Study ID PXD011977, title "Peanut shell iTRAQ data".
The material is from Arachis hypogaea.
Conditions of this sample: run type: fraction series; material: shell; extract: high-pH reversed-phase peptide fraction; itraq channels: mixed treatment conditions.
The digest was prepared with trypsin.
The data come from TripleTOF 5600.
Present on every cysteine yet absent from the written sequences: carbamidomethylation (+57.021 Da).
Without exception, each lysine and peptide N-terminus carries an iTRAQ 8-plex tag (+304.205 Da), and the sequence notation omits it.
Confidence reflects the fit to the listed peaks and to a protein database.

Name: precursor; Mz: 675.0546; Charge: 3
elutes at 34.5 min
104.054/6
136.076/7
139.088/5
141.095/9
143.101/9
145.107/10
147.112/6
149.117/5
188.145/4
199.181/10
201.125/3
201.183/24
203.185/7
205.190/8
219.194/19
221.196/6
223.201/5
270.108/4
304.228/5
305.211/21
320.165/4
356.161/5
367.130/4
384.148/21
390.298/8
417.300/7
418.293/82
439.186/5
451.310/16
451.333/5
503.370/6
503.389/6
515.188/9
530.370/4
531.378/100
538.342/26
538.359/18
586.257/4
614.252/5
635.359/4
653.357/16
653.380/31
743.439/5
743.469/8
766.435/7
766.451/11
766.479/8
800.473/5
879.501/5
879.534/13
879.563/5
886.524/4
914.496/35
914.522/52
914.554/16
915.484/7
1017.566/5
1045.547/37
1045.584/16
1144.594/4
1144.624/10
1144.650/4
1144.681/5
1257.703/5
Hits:
- LLPN[Deamidated]GNMVLIDSK | 0.95
Mods: deamidation on N4 | Formula: C76[13C]14H155N21[15N]2O26S | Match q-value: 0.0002 | Precursor neutral mass: 2022.142 Da
Peak assignments: 451.310 [y1]; 538.342 [y2]; 653.380 [y3]; 766.451 [y4]; 879.534 [y5]; 418.293 [b1]; 531.378 [b2]; 743.469 [b4]; 800.473 [b5]; 914.522 [b6]; 1045.584 [b7]; 1144.624 [b8]; 1257.703 [b9]; 635.359 [y3-H2O]; 390.298 [a1]; 503.389 [a2]; 886.524 [a6]; 1017.566 [a7]; 270.108 [int(PN[Deamidated]G)]; 384.148 [int(PN[Deamidated]GN)]; 515.188 [int(PN[Deamidated]GNM)]; 614.252 [int(PN[Deamidated]GNMV)]; 104.054 [M immonium]; 305.211 [intact tag]